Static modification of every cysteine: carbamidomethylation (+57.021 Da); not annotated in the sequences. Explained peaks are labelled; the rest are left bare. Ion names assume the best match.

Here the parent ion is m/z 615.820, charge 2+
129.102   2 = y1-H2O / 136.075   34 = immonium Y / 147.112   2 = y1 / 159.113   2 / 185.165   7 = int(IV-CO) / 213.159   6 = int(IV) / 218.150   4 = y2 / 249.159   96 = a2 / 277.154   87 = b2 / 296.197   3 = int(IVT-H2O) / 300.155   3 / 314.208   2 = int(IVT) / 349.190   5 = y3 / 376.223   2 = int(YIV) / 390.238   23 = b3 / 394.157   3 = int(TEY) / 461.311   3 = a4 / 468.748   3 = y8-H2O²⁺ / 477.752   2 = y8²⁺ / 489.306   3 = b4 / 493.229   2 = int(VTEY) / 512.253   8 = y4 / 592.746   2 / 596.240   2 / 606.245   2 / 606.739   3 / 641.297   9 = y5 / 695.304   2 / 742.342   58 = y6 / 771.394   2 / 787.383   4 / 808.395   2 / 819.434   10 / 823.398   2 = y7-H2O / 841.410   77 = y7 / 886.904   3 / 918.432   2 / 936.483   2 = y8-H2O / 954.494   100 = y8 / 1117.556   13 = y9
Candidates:
1) LYIVTEYMAK	0.90
Modified residues: none; Elemental formula: C58H91N11O16S; Theoretical neutral mass: 1229.6366 Da; Organism: Homo sapiens; Order taken from the database: none

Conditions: Sampled organism(s): Homo sapiens. MS2 fragmentation method: HCD.